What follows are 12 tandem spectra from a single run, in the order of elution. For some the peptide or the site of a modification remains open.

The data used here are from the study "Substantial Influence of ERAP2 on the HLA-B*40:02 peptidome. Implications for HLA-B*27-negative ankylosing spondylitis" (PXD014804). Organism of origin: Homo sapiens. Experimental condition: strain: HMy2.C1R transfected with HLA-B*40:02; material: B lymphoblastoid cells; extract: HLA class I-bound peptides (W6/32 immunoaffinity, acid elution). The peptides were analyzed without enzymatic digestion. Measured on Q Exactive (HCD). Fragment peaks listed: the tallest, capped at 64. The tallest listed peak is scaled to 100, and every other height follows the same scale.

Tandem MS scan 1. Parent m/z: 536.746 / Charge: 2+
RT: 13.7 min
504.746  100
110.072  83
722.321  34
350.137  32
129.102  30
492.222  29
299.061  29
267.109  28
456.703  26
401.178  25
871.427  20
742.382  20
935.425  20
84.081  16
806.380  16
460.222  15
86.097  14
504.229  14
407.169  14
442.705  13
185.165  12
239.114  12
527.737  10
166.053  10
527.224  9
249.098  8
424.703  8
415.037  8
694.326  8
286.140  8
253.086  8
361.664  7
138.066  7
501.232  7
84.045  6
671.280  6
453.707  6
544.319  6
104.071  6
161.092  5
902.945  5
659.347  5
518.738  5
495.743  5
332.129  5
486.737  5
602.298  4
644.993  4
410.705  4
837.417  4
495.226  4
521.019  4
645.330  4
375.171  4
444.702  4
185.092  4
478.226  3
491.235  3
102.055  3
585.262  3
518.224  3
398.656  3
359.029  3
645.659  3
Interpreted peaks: immonium E-H2O 84.05; immonium E 102.06; immonium H 110.07; y2 161.09; a2 239.11; b2-H2O 249.10; b2 267.11; b6-NH3²⁺ 398.66; b6²⁺ 407.17; b7²⁺ 456.70; b8²⁺ 492.22; prec-CH4SO²⁺ 504.75; prec-H2O²⁺ 527.74; y5 544.32; y6 659.35; y7-CH4SO 742.38; y7 806.38; y8-CH4SO 871.43; y8 935.43
Proposed sequence: HEM(ox)DRQVAA
Reliability: confident
Runners-up: n/a
Modified residues: oxidation on M3
Calculated monoisotopic mass: 1071.4767 Da
Intensity explained: 50%
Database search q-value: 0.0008
Observed mass: 1071.477 Da
Order not shown by the fragments: R5-Q6

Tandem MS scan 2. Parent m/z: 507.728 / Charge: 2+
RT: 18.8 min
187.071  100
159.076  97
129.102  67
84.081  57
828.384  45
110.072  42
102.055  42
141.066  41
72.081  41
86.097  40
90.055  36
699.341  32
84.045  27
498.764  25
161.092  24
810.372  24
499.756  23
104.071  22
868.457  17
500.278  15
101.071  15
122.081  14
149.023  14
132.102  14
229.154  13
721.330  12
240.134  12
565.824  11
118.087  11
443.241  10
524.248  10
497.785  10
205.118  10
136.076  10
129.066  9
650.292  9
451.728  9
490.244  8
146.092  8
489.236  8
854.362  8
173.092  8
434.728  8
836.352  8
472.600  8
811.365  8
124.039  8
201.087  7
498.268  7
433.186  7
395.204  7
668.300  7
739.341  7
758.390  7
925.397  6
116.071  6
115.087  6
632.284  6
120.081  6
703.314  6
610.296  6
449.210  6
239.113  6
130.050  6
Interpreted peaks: immonium V 72.08; immonium E-H2O 84.05; y1 90.06; immonium E 102.06; immonium H 110.07; a2 159.08; y2 161.09; b2 187.07; int(GTHV) 395.20; y8 699.34; y9-H2O 810.37; y9 828.38; b9-H2O 836.35; b9 854.36; b10 925.40
Proposed sequence: GEEGTHVGSAA
Reliability: fairly confident
Runners-up: n/a
Modified residues: none
Calculated monoisotopic mass: 1013.4414 Da
Intensity explained: 45%
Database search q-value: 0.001
Observed mass: 1013.441 Da
Order not shown by the fragments: G1-E2, G4-S9

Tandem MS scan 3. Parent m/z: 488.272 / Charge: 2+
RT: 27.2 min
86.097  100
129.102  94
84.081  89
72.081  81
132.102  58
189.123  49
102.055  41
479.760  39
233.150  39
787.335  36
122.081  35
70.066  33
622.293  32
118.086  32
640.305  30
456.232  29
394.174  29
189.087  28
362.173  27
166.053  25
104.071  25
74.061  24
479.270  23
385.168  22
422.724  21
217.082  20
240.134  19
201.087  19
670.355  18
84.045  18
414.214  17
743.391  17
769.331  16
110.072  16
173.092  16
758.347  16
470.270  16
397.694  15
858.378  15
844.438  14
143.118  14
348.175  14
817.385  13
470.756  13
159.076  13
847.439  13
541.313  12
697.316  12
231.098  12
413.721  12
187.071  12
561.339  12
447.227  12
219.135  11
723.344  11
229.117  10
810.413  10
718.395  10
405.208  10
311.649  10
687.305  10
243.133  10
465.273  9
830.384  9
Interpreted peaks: immonium V 72.08; immonium T 74.06; immonium E-H2O 84.05; immonium K-NH3 84.08; immonium L/I 86.10; immonium E 102.06; y1 132.10; y2 233.15; b2-H2O 240.13; b7-H2O²⁺ 413.72; b7-NH3²⁺ 414.21; b7²⁺ 422.72; prec-H2O²⁺ 479.27; prec-NH3²⁺ 479.76; y6 718.40; b6 743.39; b7 844.44; y7 847.44
Proposed sequence: KEKVEETL
Reliability: fairly confident
Runners-up: n/a
Modified residues: none
Calculated monoisotopic mass: 974.5284 Da
Intensity explained: 41%
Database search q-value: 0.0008
Observed mass: 974.529 Da
Order not shown by the fragments: K3-E6

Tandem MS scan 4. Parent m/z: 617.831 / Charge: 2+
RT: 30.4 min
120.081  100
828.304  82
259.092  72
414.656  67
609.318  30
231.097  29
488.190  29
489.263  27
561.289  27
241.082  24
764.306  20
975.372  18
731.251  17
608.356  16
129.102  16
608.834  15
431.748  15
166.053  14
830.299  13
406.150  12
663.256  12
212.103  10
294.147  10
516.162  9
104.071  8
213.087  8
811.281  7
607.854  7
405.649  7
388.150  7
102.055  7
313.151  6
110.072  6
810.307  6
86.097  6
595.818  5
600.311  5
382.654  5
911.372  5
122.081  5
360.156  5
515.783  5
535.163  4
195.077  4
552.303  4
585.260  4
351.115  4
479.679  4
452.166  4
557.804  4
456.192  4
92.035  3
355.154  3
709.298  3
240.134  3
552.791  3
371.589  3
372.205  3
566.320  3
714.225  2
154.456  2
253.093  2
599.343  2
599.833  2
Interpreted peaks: immonium L/I 86.10; immonium E 102.06; b2-H2O 240.13; y7²⁺ 431.75; y8²⁺ 489.26; prec-H2O²⁺ 608.83; prec-NH3²⁺ 609.32
Proposed sequence: KEDRGRPYTL
Reliability: tentative
Runners-up: n/a
Observed mass: 1233.647 Da

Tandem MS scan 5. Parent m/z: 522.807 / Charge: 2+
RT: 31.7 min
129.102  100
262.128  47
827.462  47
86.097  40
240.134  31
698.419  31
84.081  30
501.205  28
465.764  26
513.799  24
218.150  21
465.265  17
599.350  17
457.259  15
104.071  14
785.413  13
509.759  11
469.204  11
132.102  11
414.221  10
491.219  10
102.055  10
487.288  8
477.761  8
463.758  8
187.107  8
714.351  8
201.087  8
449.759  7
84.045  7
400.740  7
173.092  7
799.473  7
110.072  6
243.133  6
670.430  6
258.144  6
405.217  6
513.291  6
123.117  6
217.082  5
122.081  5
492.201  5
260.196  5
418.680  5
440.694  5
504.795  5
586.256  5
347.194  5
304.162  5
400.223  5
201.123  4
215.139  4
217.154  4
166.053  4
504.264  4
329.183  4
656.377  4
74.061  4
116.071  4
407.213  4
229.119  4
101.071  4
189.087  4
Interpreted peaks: immonium T 74.06; immonium E-H2O 84.05; immonium K-NH3 84.08; immonium L/I 86.10; immonium E 102.06; y2-NH3 201.12; y2 218.15; y3-H2O 329.18; y3 347.19; prec-H2O²⁺ 513.80; b5 599.35; b6 698.42; b7 827.46
Proposed sequence: REVTIVEKA
Reliability: fairly confident
Runners-up: n/a
Modified residues: none
Calculated monoisotopic mass: 1043.5975 Da
Intensity explained: 31%
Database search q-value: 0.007
Observed mass: 1043.599 Da
Order not shown by the fragments: R1-I5, K8-A9

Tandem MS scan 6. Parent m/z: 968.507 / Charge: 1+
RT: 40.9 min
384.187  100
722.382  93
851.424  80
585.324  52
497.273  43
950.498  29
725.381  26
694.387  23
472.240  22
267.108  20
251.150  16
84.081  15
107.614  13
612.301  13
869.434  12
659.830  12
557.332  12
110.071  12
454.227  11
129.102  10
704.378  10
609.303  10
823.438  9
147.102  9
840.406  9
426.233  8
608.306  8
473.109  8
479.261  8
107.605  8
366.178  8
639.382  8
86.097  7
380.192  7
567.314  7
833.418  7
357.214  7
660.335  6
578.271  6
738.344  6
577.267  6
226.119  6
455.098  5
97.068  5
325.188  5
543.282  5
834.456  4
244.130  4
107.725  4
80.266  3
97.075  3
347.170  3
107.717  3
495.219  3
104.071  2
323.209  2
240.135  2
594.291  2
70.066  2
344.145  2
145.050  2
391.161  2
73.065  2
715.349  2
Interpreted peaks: immonium K-NH3 84.08; immonium L/I 86.10; immonium H 110.07; b2 244.13; int(IH) 251.15; int(HE) 267.11; int(DID) 344.15; b3 357.21; y3-H2O 366.18; int(IHE) 380.19; y3 384.19; b4-H2O 454.23; b4 472.24; y4-H2O 479.26; int(DIHE) 495.22; y4 497.27; a5 557.33; b5-H2O 567.31; b5 585.32; y5-H2O 594.29; y5 612.30; a6 694.39; b6-H2O 704.38; b6 722.38; y6 725.38; b7-H2O 833.42; y7 840.41; b7 851.42; prec-H2O 950.50
Proposed sequence: KDIDIHEV
Reliability: confident
Runners-up: n/a
Modified residues: none
Calculated monoisotopic mass: 967.4975 Da
Intensity explained: 76%
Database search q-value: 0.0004
Observed mass: 967.500 Da
Order not shown by the fragments: none

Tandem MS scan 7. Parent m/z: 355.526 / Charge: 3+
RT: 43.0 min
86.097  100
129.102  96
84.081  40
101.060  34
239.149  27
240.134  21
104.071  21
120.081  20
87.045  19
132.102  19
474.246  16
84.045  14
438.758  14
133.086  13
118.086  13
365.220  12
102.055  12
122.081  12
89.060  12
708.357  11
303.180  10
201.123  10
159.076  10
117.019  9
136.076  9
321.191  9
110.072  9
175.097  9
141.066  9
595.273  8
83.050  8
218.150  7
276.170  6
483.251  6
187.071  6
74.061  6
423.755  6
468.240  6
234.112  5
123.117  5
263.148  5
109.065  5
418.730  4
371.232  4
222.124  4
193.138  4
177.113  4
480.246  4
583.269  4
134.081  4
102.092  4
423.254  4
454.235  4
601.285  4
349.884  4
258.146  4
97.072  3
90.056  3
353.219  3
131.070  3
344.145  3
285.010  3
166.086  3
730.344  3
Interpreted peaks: immonium E-H2O 84.05; immonium K-NH3 84.08; immonium L/I 86.10; y1 90.06; immonium E 102.06; immonium F 120.08; a2 201.12; y2 218.15; int(IDD) 344.15; int(EKI-H2O) 353.22; y3 365.22; int(EKI) 371.23; y7²⁺ 418.73; y8-H2O²⁺ 474.25; y4 480.25; y8²⁺ 483.25; y5 595.27; y6 708.36
Proposed sequence: VEKIDDFKA
Reliability: confident
Runners-up: n/a
Modified residues: none
Calculated monoisotopic mass: 1063.5550 Da
Intensity explained: 36%
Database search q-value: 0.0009
Observed mass: 1063.556 Da
Order not shown by the fragments: none

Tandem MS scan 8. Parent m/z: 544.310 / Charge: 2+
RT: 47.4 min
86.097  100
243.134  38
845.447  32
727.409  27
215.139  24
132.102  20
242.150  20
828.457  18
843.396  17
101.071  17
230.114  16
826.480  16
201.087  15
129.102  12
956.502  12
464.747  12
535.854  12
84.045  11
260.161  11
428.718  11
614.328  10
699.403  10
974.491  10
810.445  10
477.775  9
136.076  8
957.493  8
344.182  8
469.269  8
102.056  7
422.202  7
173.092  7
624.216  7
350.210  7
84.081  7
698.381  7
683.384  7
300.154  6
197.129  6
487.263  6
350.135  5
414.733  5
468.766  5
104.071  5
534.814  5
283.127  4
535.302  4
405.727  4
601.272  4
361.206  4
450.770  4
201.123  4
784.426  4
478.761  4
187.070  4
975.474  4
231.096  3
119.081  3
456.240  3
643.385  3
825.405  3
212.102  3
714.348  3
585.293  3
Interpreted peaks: immonium E-H2O 84.05; immonium L/I 86.10; immonium Q 101.07; immonium E 102.06; y1 132.10; int(TI-H2O) 197.13; a2 201.12; int(QT-H2O) 212.10; int(TI) 215.14; int(QT) 230.11; y2-H2O 242.15; y2-NH3 243.13; y2 260.16; y3-NH3 344.18; y3 361.21; b7-H2O²⁺ 405.73; b7²⁺ 414.73; b8²⁺ 478.76; prec-H2O²⁺ 535.30; b5 614.33; b6 727.41; b7-H2O 810.45; b7 828.46
Proposed sequence: VERQTITQL
Reliability: fairly confident
Runners-up: TENIRLTQI (doubtful)
Modified residues: none
Calculated monoisotopic mass: 1086.6033 Da
Intensity explained: 54%
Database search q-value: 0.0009
Observed mass: 1086.605 Da
Order not shown by the fragments: V1-T5

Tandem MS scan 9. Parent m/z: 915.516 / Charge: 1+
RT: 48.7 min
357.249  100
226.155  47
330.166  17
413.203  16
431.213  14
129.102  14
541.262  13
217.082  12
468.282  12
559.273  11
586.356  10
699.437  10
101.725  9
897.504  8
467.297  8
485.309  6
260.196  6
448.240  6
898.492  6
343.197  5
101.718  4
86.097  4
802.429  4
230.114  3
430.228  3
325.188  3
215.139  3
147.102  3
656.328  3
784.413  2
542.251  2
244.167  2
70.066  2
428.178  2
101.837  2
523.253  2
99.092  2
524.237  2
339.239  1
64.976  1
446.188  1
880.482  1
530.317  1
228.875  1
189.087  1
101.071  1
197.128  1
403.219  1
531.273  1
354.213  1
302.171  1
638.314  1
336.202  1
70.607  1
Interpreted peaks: immonium P 70.07; immonium L/I 86.10; immonium Q 101.07; a2 189.09; int(LT-H2O) 197.13; int(LT) 215.14; b2 217.08; int(PK) 226.16; int(TQ) 230.11; y2 260.20; a3 302.17; int(LTQ-H2O) 325.19; b3 330.17; y3-H2O 339.24; int(LTQ) 343.20; int(QPK) 354.21; y3 357.25; a4 403.22; b4-H2O 413.20; b4 431.21; y4-H2O 467.30; y4-NH3 468.28; y4 485.31; a5 531.27; b5-H2O 541.26; b5-NH3 542.25; b5 559.27; y5 586.36; b6-H2O 638.31; b6 656.33; y6 699.44; b7 784.41; prec-H2O 897.50; prec-NH3 898.49
Proposed sequence: SELTQPKL
Reliability: confident
Runners-up: n/a
Modified residues: none
Calculated monoisotopic mass: 914.5073 Da
Intensity explained: 84%
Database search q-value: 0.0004
Observed mass: 914.509 Da
Order not shown by the fragments: S1-E2

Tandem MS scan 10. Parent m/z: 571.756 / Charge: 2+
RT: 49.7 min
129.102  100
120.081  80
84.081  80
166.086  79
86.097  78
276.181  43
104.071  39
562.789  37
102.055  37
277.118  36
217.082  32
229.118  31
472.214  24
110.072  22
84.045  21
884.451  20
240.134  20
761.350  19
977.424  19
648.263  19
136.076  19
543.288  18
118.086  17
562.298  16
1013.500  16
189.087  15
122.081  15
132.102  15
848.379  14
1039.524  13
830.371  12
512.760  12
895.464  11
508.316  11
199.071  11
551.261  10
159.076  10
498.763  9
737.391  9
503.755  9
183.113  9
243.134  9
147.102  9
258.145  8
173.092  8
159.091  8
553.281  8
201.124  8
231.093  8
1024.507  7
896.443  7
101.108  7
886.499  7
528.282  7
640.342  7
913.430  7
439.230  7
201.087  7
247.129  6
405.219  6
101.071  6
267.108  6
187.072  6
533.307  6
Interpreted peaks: immonium E-H2O 84.05; immonium K-NH3 84.08; immonium L/I 86.10; immonium Q 101.07; a1 101.11; immonium E 102.06; immonium F 120.08; y1 166.09; b2-H2O 240.13; b2 258.15; y2-H2O 277.12; b5 648.26; b6 761.35; b7-H2O 830.37; b7 848.38; b8-CH4SO 913.43; b8 977.42
Proposed sequence: KEM(ox)QDLSEF
Reliability: confident
Runners-up: n/a
Modified residues: oxidation on M3
Calculated monoisotopic mass: 1141.4961 Da
Intensity explained: 43%
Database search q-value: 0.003
Observed mass: 1141.497 Da
Order not shown by the fragments: K1-E2, M3-D5
Probably mixed in: KEFKGFGTEV/2 at m/z 571.30, with y1 118.09; y2 247.13; b4 533.31; y8 884.45; b8 895.46; y9 1013.50; b9 1024.51

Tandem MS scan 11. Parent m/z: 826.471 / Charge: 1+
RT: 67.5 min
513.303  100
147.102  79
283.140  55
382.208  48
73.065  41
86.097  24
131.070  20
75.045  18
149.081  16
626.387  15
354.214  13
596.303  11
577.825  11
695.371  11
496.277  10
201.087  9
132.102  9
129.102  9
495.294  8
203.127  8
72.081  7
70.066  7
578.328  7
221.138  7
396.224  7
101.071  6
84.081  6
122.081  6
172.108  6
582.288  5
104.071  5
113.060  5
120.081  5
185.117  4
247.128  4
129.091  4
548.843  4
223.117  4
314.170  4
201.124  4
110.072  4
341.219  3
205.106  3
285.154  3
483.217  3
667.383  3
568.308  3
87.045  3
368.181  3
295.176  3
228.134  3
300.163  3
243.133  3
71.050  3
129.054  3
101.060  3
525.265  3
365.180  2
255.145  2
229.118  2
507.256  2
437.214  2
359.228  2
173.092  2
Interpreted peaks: immonium P 70.07; immonium V 72.08; immonium L/I 86.10; immonium Q 101.07; y1 132.10; a2 173.09; b2 201.09; int(PGQ) 283.14; int(GQV) 285.15; b3 314.17; y3-H2O 341.22; y3 359.23; int(PGQV) 382.21; int(LPGQ) 396.22; y5-NH3 496.28; y5 513.30; a6 568.31; b6 596.30; y6 626.39; b7 695.37
Proposed sequence: AELPGQVI
Reliability: confident
Runners-up: n/a
Modified residues: none
Calculated monoisotopic mass: 825.4596 Da
Intensity explained: 49%
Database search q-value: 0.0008
Observed mass: 825.464 Da
Order not shown by the fragments: A1-E2, P4-G5

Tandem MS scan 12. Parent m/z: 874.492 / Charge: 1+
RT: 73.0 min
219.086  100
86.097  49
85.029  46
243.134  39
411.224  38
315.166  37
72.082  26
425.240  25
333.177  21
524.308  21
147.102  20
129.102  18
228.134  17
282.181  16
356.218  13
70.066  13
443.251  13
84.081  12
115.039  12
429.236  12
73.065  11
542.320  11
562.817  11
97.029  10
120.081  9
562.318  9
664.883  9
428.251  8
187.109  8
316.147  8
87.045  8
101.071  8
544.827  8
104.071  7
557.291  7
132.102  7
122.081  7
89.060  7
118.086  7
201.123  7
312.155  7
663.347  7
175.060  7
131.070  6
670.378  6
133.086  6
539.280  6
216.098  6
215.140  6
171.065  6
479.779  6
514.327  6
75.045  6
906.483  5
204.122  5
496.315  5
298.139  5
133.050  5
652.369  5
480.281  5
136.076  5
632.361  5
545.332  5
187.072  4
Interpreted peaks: immonium V 72.08; immonium L/I 86.10; immonium Q 101.07; y1 118.09; y2-H2O 187.11; a2 215.14; b2 243.13; y3-H2O 315.17; y3 333.18; b3 356.22; b4-H2O 425.24; int(ISVQ) 428.25; int(EISV) 429.24; b4 443.25; a5 514.33; b5-H2O 524.31; b5 542.32; y6 632.36; b6-H2O 652.37; b6 670.38
Proposed sequence: LEISVQSV
Reliability: confident
Runners-up: n/a
Modified residues: none
Calculated monoisotopic mass: 873.4807 Da
Intensity explained: 38%
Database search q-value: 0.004
Observed mass: 873.485 Da
Order not shown by the fragments: L1-E2